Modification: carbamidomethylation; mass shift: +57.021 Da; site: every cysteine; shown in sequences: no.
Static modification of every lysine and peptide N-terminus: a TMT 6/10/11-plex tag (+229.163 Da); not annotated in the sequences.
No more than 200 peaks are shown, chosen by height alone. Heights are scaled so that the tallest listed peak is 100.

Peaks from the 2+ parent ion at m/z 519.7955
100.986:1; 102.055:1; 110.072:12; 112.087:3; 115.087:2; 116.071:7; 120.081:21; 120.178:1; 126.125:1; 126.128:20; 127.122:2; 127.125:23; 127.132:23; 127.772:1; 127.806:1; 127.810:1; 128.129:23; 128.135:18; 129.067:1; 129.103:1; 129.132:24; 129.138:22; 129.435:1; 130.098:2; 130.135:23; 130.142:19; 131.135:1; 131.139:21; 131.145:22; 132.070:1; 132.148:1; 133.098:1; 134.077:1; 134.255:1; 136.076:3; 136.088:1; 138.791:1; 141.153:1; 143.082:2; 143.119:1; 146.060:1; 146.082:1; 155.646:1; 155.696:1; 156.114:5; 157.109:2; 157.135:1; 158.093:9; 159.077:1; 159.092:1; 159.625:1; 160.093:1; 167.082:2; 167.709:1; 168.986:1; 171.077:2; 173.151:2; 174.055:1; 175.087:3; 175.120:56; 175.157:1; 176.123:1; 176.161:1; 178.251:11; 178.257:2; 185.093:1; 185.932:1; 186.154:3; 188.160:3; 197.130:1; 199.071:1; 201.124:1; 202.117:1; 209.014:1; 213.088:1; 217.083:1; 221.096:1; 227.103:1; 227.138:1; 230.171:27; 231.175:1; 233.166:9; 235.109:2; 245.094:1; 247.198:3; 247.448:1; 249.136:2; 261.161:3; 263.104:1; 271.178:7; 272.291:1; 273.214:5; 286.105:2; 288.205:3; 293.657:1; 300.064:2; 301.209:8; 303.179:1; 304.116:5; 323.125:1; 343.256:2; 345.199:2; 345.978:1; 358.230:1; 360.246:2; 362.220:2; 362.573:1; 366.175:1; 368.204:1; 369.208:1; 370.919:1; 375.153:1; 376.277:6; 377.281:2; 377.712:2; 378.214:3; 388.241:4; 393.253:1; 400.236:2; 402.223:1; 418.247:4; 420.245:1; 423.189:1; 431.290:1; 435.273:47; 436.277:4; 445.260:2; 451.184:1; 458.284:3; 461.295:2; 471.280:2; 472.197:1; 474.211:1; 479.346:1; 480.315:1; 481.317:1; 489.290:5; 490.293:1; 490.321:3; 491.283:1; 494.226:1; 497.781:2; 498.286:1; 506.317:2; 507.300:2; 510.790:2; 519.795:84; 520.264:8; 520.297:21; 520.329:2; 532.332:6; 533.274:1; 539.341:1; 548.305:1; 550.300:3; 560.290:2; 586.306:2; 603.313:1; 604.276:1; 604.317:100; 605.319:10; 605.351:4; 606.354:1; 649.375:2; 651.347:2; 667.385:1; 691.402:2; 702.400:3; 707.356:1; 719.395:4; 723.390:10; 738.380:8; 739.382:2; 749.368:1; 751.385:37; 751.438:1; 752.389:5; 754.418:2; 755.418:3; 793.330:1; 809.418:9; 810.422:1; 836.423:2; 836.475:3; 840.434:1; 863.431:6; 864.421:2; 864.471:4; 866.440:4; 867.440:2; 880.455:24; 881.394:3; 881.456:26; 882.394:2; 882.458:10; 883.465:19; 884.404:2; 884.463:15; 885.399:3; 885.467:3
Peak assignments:
y1 +R 175.120
y2 +I 288.205
y3 +F 435.273
y4 +D 550.300
y5 +T 651.347
y6 +S 738.380
b1 +A 301.209
b2 +S 388.241
b3 +T 489.290
b4 +D 604.317
b5 +F 751.385
b6 +I 864.471
y1-H2O 157.109
y1-NH3 158.093
y2-NH3 271.178
y3-NH3 418.247
y4-NH3 533.274
b3-H2O 471.280
b4-H2O 586.306
a1 273.214
a2 360.246
a3 461.295
a5 723.390
a6 836.475
p-H2O^2 510.790
p^2 519.795
internal TD-H2O 199.071
internal TD 217.083
internal FI-CO 233.166
internal DF-CO 235.109
internal FI 261.161
internal DF 263.104
internal STD-H2O 286.105
internal STD 304.116
internal STDF 451.184
R-NH3 immonium 112.087
F immonium 120.081
whole tag 230.171
tag reporter 126.125
tag reporter 126.128
tag reporter 127.122
tag reporter 127.125
tag reporter 127.132
tag reporter 128.129
tag reporter 128.135
tag reporter 129.132
tag reporter 129.138
tag reporter 130.135
tag reporter 130.142
tag reporter 131.135
tag reporter 131.139
tag reporter 131.145
tag reporter+i 132.148
y1+i 176.123
whole tag+i 231.175
y3+i 436.277
b3+i 490.293
p^2+i 520.297
b4+i 605.319
y6+i 739.382
b5+i 752.389
Leading candidate: ASTDFIR, probability 0.99
Modifications: only the fixed ones
Calculated mass: 1037.5708 Da
Explained intensity: 69%
Bonds covered: 6 of 6
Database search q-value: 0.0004
Species: Desulfitobacterium hafniense
Precursor neutral mass: 1037.576 Da
Order taken from the database: none

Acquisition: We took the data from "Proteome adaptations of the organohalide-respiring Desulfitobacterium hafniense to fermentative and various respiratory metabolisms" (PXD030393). The sample originates from Desulfitobacterium hafniense DCB-2. Digest: trypsin. For these measurements the instrument was Orbitrap Fusion Lumos and fragmentation was done by HCD.